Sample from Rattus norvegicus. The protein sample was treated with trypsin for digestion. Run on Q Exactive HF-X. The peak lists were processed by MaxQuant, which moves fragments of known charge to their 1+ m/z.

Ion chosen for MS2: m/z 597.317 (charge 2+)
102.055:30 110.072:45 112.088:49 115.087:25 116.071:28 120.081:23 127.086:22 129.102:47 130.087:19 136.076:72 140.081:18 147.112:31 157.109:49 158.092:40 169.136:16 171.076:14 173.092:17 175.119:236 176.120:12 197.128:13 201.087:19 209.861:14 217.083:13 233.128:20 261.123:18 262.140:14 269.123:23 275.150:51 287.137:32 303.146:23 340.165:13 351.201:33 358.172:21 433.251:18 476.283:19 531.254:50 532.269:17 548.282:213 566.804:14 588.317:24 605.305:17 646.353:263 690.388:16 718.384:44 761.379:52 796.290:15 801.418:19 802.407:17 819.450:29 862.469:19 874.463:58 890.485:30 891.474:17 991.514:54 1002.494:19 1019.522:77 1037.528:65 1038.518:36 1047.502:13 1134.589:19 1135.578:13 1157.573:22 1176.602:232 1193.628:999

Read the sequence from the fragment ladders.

With m/z 597.317 and charge 2+, the precursor has a neutral mass of 1192.619 Da.

Here is the y series, read from the C-terminus and starting from water plus a proton (19.018):
y1 175.119: +156.101 = R
y ion 646.353: +471.234 = a stretch that the mass alone does not identify
y ion 761.379: +115.026 = D
y ion 874.463: +113.084 = L/I
y ion 1037.528: +163.065 = Y
Spacing between the final y ion and MH+: 156.10 = R

b ladder from the N-terminus, baseline proton = 1.007:
b ion 433.251: +432.244 = a stretch that the mass alone does not identify
b ion 548.282: +115.031 = D
b ion 605.305: +57.023 = G
b ion 718.384: +113.079 = L/I
b ion 1019.522: +301.138 = a stretch that the mass alone does not identify
From the final b ion to the full peptide (MH+, water subtracted): 156.09 = R

So far the sequence reads RYLDGL[301.138]R, with masses in place of the unread parts. Read L as L or I.

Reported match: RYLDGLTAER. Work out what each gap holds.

TAE weighs 301.127, for the gap of 301.138.
Peptide mass: 1192.620 Da (calculated).

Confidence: 99%
Labelled peaks:
| m/z | ion |
|---|---|
| 175.119 | y1 |
| 646.353 | y6 |
| 761.379 | y7 |
| 874.463 | y8 |
| 1037.528 | y9 |
| 433.251 | b3 |
| 548.282 | b4 |
| 605.305 | b5 |
| 718.384 | b6 |
| 1019.522 | b9 |
| 157.109 | y1-H2O |
| 158.092 | y1-NH3 |
| 287.137 | y2-NH3 |
| 358.172 | y3-NH3 |
| 303.146 | b2-NH3 |
| 531.254 | b4-NH3 |
| 801.418 | b7-H2O |
| 802.407 | b7-NH3 |
| 1002.494 | b9-NH3 |
| 588.317 | prec-H2O(2+) |
| 1193.628 | prec |
| 102.055 | imm. E |
| 112.088 | imm. R-NH3 |
| 136.076 | imm. Y |